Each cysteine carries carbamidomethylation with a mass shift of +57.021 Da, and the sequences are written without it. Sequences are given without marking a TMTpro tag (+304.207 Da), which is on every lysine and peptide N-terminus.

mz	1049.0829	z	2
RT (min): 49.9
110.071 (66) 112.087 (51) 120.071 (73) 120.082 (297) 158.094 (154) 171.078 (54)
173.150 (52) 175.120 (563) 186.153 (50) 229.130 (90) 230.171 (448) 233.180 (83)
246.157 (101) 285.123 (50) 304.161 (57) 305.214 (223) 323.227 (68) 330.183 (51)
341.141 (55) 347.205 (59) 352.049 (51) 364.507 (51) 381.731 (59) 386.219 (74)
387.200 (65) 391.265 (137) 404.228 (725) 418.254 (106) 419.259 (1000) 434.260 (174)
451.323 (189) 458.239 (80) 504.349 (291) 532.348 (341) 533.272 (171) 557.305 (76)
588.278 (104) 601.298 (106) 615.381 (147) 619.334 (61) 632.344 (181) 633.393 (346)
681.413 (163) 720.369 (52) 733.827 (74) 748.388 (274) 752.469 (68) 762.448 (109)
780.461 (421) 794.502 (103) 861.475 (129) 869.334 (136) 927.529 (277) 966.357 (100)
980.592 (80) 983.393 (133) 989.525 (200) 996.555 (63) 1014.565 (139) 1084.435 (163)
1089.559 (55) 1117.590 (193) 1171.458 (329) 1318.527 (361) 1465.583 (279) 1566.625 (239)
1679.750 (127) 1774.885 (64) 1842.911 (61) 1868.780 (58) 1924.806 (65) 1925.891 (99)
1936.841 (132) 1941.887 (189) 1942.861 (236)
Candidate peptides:
* EANELQQWITEK (good)
Theoretical neutral mass: 2096.1399 Da
Precursor mass error: +5.4 ppm
Backbone bonds with an ion: 9 of 11
Taxon: Mus musculus
Neutral mass: 2096.151 Da
Order not fixed by the main ion series: A2-N3, T10-E11
Identified fragments: 305.21: cleaved tag, 434.26: b1, 451.32: y1, 619.33: b3, 681.41: y3, 748.39: b4, 794.50: y4, 861.48: b5, 980.59: y5, 989.53: b6, 1117.59: b7

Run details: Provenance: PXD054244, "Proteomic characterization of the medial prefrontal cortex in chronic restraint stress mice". Source organism: Mus musculus. Proteolytic enzyme: trypsin. Mass spectrometer used: Orbitrap Fusion Lumos.